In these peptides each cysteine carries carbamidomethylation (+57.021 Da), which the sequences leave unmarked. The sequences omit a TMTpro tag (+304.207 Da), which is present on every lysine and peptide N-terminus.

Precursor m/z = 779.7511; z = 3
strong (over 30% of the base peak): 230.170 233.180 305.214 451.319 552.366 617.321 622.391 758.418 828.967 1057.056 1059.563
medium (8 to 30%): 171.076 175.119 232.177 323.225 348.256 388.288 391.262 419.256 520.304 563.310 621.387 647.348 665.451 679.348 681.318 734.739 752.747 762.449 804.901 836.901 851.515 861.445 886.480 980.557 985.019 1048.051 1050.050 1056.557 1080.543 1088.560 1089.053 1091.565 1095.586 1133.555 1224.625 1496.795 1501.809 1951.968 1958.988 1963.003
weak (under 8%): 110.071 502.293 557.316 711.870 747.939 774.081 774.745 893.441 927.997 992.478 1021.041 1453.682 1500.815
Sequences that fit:
1. NM(ox)N(deam)KEDEGEITK [firm, 99%]
Modifications: oxidation on M2 and deamidation on N3
Chemical formula: C80[13C]21H168N18[15N]6O35S
Calculated mass: 2336.2351 Da
Precursor mass error: -1.6 ppm
Intensity explained: 44%
Bonds covered: 10 of 11
Protein: Tenascin (TNC, P24821)
Location: 748-759
Observed mass: 2336.231 Da
Residues whose order the peaks leave open: G8-E9
Interpreted peaks:
mz,ion
758.42,precursor-CH4SO+++
828.97,y9++
451.32,y1
617.32,b3-CH4SO
552.37,y2
305.21,whole tag
665.45,y3
681.32,b3
851.52,y5
980.56,y6
419.26,b1
391.26,a1
1095.59,y7
886.48,y10++
679.35,b6++
836.90,b9++
1224.63,y8
893.44,b10++
502.29,b2-CH4SO
557.32,b4++
774.08,precursor-NH3+++

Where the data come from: The origin of the sample is Homo sapiens. The protease used was trypsin. Instrument and fragmentation method: Orbitrap Exploris 480, HCD.